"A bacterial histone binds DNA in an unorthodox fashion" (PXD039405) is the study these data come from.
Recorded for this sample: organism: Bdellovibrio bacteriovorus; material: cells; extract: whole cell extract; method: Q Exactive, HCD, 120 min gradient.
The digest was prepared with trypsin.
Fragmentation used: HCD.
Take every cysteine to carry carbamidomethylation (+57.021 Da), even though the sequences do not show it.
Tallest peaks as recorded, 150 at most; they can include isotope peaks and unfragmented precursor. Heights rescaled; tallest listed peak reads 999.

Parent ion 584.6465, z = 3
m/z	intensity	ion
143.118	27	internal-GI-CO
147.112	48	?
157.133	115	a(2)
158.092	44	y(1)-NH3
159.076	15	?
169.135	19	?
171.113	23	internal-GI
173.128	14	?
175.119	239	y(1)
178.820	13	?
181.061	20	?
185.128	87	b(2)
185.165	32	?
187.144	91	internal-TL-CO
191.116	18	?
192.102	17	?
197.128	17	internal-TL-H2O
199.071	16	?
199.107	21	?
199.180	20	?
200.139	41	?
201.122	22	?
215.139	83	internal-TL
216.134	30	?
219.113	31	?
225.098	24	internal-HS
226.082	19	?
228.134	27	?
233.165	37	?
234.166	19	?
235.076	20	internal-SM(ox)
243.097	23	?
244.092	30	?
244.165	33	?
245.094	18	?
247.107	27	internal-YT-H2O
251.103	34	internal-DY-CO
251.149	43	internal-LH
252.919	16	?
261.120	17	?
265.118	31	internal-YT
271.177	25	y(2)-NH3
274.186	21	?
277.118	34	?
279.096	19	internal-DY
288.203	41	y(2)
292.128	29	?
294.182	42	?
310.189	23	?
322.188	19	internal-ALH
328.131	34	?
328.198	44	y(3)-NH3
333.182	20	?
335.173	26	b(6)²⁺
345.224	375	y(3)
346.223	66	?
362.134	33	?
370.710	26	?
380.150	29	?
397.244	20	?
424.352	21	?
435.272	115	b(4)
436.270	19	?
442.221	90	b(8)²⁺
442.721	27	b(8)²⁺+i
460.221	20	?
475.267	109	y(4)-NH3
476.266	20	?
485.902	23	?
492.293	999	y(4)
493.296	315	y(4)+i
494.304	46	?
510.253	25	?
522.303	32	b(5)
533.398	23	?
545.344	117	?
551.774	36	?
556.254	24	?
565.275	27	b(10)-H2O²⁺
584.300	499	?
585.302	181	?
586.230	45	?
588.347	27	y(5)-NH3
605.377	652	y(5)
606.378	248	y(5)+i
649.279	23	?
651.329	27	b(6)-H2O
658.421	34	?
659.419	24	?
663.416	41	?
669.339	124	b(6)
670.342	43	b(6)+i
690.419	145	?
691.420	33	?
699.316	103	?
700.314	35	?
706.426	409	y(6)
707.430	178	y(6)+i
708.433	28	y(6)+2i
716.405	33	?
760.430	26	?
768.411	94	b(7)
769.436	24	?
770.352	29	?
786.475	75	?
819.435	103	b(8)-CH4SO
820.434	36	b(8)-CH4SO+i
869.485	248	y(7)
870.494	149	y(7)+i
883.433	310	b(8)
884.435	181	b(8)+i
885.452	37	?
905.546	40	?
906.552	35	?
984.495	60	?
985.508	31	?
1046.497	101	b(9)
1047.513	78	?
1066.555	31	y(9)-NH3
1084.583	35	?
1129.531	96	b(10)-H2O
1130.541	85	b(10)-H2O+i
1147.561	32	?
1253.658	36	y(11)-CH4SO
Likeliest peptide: LALHSM(ox)VDYTLFGIR
Confidence: 0.90
Competing matches: none found
Calculated mass: 1750.9076 Da
Precursor error: +5.7 ppm
Matched intensity: 68%
Backbone bonds with an ion: 12 of 14
Organism: Bdellovibrio bacteriovorus
Measured neutral mass: 1750.918 Da